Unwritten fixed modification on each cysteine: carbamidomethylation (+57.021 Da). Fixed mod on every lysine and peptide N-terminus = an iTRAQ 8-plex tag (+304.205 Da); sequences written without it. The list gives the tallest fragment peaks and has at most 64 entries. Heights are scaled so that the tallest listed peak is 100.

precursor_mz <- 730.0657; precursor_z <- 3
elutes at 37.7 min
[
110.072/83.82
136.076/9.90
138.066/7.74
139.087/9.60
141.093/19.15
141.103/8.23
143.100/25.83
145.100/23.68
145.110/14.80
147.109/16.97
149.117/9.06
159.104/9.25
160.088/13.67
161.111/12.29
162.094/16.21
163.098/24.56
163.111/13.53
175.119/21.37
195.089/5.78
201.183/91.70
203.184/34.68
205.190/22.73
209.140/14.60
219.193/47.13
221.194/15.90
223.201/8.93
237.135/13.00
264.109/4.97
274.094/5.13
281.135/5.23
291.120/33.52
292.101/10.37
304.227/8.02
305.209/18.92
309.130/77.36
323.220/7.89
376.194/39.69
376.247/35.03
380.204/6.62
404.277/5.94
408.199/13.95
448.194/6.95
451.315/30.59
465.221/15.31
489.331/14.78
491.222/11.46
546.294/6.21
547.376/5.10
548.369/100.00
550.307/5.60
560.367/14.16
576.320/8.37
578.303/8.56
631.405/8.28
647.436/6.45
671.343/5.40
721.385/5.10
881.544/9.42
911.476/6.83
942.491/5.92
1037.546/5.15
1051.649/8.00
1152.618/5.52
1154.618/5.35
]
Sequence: ALAAAGYDVEKN(deam)NSR
Estimated confidence: 80%
Peak labels:
[
110.072/83.82 <n/a>
136.076/9.90 <imm. Y>
138.066/7.74 <n/a>
139.087/9.60 <n/a>
141.093/19.15 <n/a>
141.103/8.23 <n/a>
143.100/25.83 <n/a>
145.100/23.68 <n/a>
145.110/14.80 <n/a>
147.109/16.97 <n/a>
149.117/9.06 <n/a>
159.104/9.25 <n/a>
160.088/13.67 <n/a>
161.111/12.29 <n/a>
162.094/16.21 <n/a>
163.098/24.56 <n/a>
163.111/13.53 <n/a>
175.119/21.37 <y1>
195.089/5.78 <n/a>
201.183/91.70 <n/a>
203.184/34.68 <n/a>
205.190/22.73 <n/a>
209.140/14.60 <n/a>
219.193/47.13 <n/a>
221.194/15.90 <n/a>
223.201/8.93 <n/a>
237.135/13.00 <n/a>
264.109/4.97 <n/a>
274.094/5.13 <n/a>
281.135/5.23 <n/a>
291.120/33.52 <n/a>
292.101/10.37 <n/a>
304.227/8.02 <n/a>
305.209/18.92 <intact tag>
309.130/77.36 <n/a>
323.220/7.89 <n/a>
376.194/39.69 <y3>
376.247/35.03 <b1>
380.204/6.62 <n/a>
404.277/5.94 <n/a>
408.199/13.95 <n/a>
448.194/6.95 <n/a>
451.315/30.59 <n/a>
465.221/15.31 <n/a>
489.331/14.78 <b2>
491.222/11.46 <y4>
546.294/6.21 <n/a>
547.376/5.10 <n/a>
548.369/100.00 <n/a>
550.307/5.60 <n/a>
560.367/14.16 <b3>
576.320/8.37 <y7 2+>
578.303/8.56 <n/a>
631.405/8.28 <b4>
647.436/6.45 <n/a>
671.343/5.40 <n/a>
721.385/5.10 <n/a>
881.544/9.42 <n/a>
911.476/6.83 <n/a>
942.491/5.92 <n/a>
1037.546/5.15 <b8>
1051.649/8.00 <n/a>
1152.618/5.52 <n/a>
1154.618/5.35 <n/a>
]

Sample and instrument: The sample derives from Homo sapiens. Sample conditions: material: uterosacral ligament connective tissue. Digest: trypsin. The measurements were made on Q Exactive.